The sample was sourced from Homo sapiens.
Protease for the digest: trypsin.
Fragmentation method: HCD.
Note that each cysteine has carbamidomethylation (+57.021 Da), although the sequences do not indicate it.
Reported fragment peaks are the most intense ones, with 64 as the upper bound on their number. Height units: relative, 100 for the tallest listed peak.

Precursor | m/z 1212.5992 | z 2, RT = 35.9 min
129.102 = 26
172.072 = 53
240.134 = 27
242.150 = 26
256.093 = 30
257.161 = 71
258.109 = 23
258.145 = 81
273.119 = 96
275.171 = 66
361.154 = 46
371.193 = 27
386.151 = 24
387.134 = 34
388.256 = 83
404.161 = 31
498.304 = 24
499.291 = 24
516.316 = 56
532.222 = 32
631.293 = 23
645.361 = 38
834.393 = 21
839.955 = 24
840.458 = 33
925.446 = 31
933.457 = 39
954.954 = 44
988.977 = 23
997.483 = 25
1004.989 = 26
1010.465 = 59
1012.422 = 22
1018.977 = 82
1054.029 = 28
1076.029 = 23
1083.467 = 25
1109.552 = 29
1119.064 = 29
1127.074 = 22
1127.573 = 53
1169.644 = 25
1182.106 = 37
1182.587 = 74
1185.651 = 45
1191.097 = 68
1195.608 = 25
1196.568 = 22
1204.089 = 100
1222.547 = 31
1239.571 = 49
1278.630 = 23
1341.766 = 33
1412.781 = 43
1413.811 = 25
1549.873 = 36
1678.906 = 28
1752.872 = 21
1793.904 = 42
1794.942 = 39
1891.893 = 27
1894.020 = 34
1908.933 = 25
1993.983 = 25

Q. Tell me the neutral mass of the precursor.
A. From (m/z − 1.00728) × 2 we get 2423.184 Da.

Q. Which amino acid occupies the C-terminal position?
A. Lysine, written K.

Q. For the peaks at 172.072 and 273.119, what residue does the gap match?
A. It works out to 101.047, which fits threonine (T) (residue mass 101.048).

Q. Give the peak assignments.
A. y1-H2O 129.102, b1 172.072, int. QL 242.150, b2-NH3 256.093, y2-H2O 257.161, int. EQ 258.109, y2-NH3 258.145, b2 273.119, y2 275.171, int. TMQ 361.154, int. LEQ 371.193, b3-H2O 386.151, b3-NH3 387.134, y3 388.256, b3 404.161, y4-H2O 498.304, y4-NH3 499.291, y4 516.316, b4 532.222, b5 631.293, y5 645.361, y14 2+ 839.955, y14 2+ M+1 840.458, b16 2+ 954.954, b17-NH3 2+ 1010.465, b8 1012.422, b17 2+ 1018.977, b9 1083.467, y19 2+ 1127.074, y19 2+ M+1 1127.573, y10 1185.651, precursor-NH3 2+ 1204.089, b10-NH3 1222.547, b10 1239.571, y11 1341.766, y12 1412.781, y13 1549.873, y14 1678.906, y15 1793.904, b16-NH3 1891.893, b16 1908.933

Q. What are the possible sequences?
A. (+43.01)-QTMQVDEHARPQTTLEQLQK
Confidence: 99%

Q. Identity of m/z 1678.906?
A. At m/z 1678.906 the ion is y14, which denotes the last 14 residues (EHARPQTTLEQLQK), charge 1+.

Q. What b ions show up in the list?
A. b1, b2, b3, b4, b5, b8, b9, b10, b16 and b17.

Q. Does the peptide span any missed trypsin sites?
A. Zero missed sites.